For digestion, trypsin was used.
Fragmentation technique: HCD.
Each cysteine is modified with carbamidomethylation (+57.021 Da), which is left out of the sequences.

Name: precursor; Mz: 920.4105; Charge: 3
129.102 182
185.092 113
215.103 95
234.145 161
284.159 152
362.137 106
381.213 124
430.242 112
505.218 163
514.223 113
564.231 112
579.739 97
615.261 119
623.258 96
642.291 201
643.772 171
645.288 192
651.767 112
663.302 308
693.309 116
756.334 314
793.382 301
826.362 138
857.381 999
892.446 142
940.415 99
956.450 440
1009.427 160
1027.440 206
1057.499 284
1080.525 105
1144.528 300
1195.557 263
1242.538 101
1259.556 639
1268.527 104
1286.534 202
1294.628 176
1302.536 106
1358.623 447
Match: TTVM(diox)DVYNSMAGVVDSTVTNNM(ox)FSK - tentative; else TTVMDVYNSM(diox)AGVVDSTVTNNM(ox)FSK - tentative
Neutral mass: 2758.210 Da
Annotation (best match):
129.102  y1-H2O
185.092  b2-H2O
215.103  internal DV
234.145  y2
284.159  b3-H2O
381.213  y3
642.291  y5
756.334  y6
793.382  y15++
857.381  y7
892.446  y8-CH4SO
956.450  y8
1057.499  y9
1080.525  y10-CH4SO
1144.528  y10
1195.557  y11-CH4SO
1242.538  y11-NH3
1259.556  y11
1294.628  y12-CH4SO
1302.536  b12
1358.623  y12